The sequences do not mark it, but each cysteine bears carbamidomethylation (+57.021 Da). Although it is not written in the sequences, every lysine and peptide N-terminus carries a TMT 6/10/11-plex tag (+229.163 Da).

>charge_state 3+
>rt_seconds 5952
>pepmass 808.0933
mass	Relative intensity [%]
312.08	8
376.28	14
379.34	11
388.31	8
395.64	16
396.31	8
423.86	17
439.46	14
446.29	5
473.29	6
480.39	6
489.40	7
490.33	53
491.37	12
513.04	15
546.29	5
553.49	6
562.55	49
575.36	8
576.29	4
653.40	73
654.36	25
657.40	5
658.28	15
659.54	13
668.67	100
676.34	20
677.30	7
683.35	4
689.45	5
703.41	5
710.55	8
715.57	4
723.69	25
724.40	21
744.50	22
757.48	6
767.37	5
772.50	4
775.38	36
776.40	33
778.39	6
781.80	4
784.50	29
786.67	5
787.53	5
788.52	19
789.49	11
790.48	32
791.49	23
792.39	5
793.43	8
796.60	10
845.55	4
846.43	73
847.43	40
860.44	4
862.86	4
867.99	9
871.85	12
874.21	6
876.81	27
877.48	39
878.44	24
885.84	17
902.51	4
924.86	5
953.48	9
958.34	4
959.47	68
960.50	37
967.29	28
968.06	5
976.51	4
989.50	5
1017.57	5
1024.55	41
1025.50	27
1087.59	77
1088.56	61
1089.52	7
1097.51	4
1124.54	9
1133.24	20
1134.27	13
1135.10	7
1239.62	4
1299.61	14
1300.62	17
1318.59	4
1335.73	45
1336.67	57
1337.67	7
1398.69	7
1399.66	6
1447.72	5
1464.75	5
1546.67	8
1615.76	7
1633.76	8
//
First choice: SEETVAIQPDVFSHYNK
Estimated confidence: confident, 99%
Other candidates: nothing close
Mods: only the fixed ones
Chemical formula: C103[13C]8H170N24[15N]2O34
Monoisotopic mass: 2421.2582 Da
Explained intensity: 65%
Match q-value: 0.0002
Organism: Homo sapiens
Observed mass: 2421.258 Da
Residues whose order the peaks leave open: S1-E2, P9-D10
Matched peaks:
- y1, 376.28
- y2, 490.33
- y3, 653.40
- y4, 790.48
- y4^2, 395.64
- y5, 877.48
- y5^2, 439.46
- y6, 1024.55
- y6^2, 513.04
- y7^2, 562.55
- y9, 1335.73
- y9^2, 668.67
- y13^2, 874.21
- b2, 446.29
- b3, 575.36
- b4, 676.34
- b5, 775.38
- b5^2, 388.31
- b6, 846.43
- b6^2, 423.86
- b7, 959.47
- b8, 1087.59
- b10, 1299.61
- b11, 1398.69
- b14^2, 885.84
- b15^2, 967.29
- y2-NH3, 473.29
- y4-H2O, 772.50
- y5-NH3, 860.44
- b4-H2O, 658.28
- b5-H2O, 757.48
- y2 iso1, 491.37
- y3 iso1, 654.36
- b4 iso1, 677.30
- b6 iso1, 847.43
- y5 iso1, 878.44
- b7 iso1, 960.50
- y6 iso1, 1025.50
- b8 iso1, 1088.56
- b11 iso1, 1399.66

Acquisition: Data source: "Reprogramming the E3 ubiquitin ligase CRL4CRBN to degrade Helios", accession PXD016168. In terms of species, the sample is from Homo sapiens. Sample conditions: run type: fraction series; strain: Jurkat; material: cells; health: T-cell acute lymphoblastic leukemia cell line; time: 4 hours; tmt channels: vehicle (DMSO) x3, ALV1 1 µM, ALV2 1 µM; fraction: 4. The peptides result from digestion with trypsin. MS2 spectra: CID, acquired on Orbitrap Fusion Lumos. Expect fragment mass errors of up to 0.5 m/z.